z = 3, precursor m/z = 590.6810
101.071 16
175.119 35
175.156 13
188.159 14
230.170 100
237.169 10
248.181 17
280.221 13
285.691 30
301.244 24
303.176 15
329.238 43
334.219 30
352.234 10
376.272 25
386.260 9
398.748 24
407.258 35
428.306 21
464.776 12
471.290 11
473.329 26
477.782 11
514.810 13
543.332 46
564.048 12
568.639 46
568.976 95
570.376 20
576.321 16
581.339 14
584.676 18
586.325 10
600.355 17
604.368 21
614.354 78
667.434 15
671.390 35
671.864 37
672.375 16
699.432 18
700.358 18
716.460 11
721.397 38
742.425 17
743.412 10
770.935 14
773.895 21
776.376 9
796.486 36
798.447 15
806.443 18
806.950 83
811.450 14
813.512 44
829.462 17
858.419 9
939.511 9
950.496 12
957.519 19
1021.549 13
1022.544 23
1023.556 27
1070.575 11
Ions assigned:
m/z 230.170: tag ion
m/z 614.354: y10++
m/z 543.332: b3
m/z 813.512: y5
m/z 329.238: b1
m/z 721.397: y12++
m/z 671.864: y11++
m/z 796.486: y5-NH3
m/z 407.258: y5++
m/z 175.119: y1
m/z 671.390: b5
m/z 398.748: y5-NH3++
m/z 301.244: a1
m/z 428.306: b2
m/z 957.519: b8
m/z 584.676: precursor-H2O+++
m/z 699.432: y4-NH3
m/z 742.425: b6
m/z 600.355: b4
m/z 829.462: b7
m/z 101.071: imm. Q
m/z 811.450: b7-H2O
m/z 514.810: y7++
m/z 716.460: y4
m/z 471.290: y6++
m/z 939.511: b8-H2O
Possible identities:
#1 [TMT6plex]-VVN[Deamidated]GAASQPPSK[TMT6plex]R, probability 0.99
Mods: a TMT 6/10/11-plex tag on the N-terminus, deamidation on N3 and a TMT 6/10/11-plex tag on K12; Calculated mass: 1769.0201 Da; Share of listed intensity explained: 50%; Source protein: Splicing factor 3B subunit 1 (SF3B1, E1C2C3); Position in protein: 182-194; Taxon: Gallus gallus; Precursor neutral mass: 1769.021 Da; Order not shown by the fragments: P10-K12

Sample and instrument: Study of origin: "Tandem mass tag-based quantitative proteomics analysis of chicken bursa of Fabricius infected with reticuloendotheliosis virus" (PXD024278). The sample was taken from Gallus gallus. Experimental condition: strain: specific-pathogen-free chicken; material: bursa of Fabricius; fraction: 8. The protein sample was treated with trypsin for digestion. Fragmentation was carried out by HCD, with Q Exactive Plus as the instrument.